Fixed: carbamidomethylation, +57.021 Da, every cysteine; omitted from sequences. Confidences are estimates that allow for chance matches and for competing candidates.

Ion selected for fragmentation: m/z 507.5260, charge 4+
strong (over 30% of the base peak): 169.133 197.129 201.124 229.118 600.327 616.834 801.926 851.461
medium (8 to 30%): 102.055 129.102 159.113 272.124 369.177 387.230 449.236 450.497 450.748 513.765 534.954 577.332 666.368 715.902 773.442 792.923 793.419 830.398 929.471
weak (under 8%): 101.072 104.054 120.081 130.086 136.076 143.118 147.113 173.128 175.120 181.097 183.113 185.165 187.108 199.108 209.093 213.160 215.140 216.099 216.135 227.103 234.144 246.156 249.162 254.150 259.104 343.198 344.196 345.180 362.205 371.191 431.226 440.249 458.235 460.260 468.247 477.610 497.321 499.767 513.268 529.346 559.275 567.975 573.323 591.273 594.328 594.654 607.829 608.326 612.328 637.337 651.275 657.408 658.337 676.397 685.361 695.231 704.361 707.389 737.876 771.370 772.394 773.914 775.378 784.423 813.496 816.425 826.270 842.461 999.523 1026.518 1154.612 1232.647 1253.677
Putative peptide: VEPVGDVVSTRDPVKSQSK
How sure: 99%
Modifications: none | Molecular formula: C86H147N25O31 | Calculated mass: 2026.0695 Da | Source protein: Proliferation marker protein Ki-67 (MKI67, P46013) | Measured neutral mass: 2026.075 Da | Order taken from the database: V1-E2, G5-D6, T10-D12
Fragment ions: 147.113 y1; 234.144 y2; 362.205 y3; 449.236 y4; 577.332 y5; 676.397 y6; 387.230 y7++; 573.323 y10++; 1232.647 y11; 616.834 y11++; 666.368 y12++; 715.902 y13++; 477.610 y13+++; 801.926 y15++; 534.954 y15+++; 851.461 y16++; 567.975 y16+++; 600.327 y17+++; 450.497 y17++++; 229.118 b2; 129.102 y1-H2O; 130.086 y1-NH3; 216.135 y2-H2O; 344.196 y3-H2O; 345.180 y3-NH3; 431.226 y4-H2O; 607.829 y11-H2O++; 608.326 y11-NH3++; 707.389 y13-NH3++; 792.923 y15-H2O++; 793.419 y15-NH3++; 842.461 y16-H2O++; 201.124 a2; 159.113 int VS-CO; 169.133 int PV-CO; 187.108 int VS; 197.129 int PV; 199.108 int EP-CO; 209.093 int EP-H2O; 216.099 int SQ; 227.103 int EP; 254.150 int PVG; 272.124 int VGD; 369.177 int PVGD; 371.191 int VGDV; 440.249 int DPVK; 468.247 int PVGDV; 101.072 Imm-Q; 102.055 Imm-E; 450.748 y17++++ isotope

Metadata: Source species: Homo sapiens. Conditions of this sample: strain: HCC1937; material: cells; extract: HLA class I bound peptides (immunoprecipitation); method: Q Exactive. For these spectra the fragmentation method was HCD.